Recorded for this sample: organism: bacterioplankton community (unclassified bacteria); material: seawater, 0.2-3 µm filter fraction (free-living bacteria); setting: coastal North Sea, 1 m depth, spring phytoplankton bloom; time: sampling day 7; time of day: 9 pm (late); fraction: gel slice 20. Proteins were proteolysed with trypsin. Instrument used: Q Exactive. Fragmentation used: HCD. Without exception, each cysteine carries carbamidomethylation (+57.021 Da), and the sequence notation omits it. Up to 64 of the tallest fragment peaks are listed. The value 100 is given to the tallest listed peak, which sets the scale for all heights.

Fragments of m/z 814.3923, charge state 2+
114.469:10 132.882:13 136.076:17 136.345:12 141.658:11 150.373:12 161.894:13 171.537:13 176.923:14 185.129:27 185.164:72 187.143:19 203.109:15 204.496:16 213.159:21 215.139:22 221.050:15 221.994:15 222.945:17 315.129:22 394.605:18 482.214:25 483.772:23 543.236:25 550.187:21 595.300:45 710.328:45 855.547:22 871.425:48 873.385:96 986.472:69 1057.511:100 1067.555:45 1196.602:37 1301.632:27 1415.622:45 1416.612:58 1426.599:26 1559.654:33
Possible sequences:
- VLDNEALYDICFR	99%
Modified residues: only the fixed ones; Molecular formula: C72H110N18O23S; Precursor error: -0.7 ppm; Cleavages seen: 7 of 12; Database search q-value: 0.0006; Precursor neutral mass: 1626.770 Da; Residues whose order the peaks leave open: V1-L2, D3-E5, C11-R13
Peak assignments: 482.214 -> y3 +CFR, 595.300 -> y4 +I, 710.328 -> y5 +D, 873.385 -> y6 +Y, 986.472 -> y7 +L, 1057.511 -> y8 +A, 1415.622 -> y11 +DNE, 213.159 -> b2 +VL, 185.164 -> a2, 185.129 -> AL internal, 315.129 -> NEA internal, 136.076 -> immonium Y